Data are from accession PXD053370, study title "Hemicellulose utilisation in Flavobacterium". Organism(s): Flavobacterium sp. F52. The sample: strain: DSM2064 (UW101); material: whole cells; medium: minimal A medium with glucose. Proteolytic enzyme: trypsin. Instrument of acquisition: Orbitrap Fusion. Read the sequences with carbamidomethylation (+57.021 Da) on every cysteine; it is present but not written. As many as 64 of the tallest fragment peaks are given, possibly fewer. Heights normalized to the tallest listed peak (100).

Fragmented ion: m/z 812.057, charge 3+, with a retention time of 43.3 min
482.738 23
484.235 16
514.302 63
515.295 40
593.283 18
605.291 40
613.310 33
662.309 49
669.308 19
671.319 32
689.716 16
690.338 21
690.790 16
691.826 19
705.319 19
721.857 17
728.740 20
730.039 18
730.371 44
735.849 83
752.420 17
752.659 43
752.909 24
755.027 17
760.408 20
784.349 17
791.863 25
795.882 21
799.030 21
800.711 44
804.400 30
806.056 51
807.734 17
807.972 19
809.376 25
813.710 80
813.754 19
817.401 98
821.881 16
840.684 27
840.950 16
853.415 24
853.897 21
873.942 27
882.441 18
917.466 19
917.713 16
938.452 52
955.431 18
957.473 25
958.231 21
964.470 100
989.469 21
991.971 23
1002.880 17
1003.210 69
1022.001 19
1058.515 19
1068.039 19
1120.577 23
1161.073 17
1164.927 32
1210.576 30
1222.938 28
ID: FKGDEINYLENFFSSEPLER
Certainty: 0.90
Modified residues: none
Elemental formula: C111H160N26O36
Calculated mass: 2433.1489 Da
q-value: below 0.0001
Fragment matches:
mz,ion
964.47,y8
817.40,y7
735.85,b12^2
514.30,y4
806.06,precursor-18^3
662.31,b11^2
730.37,y6
605.29,b10^2
804.40,b7
809.38,b13^2
482.74,y8^2
690.34,b6
669.31,y11-17^2
484.24,b8^2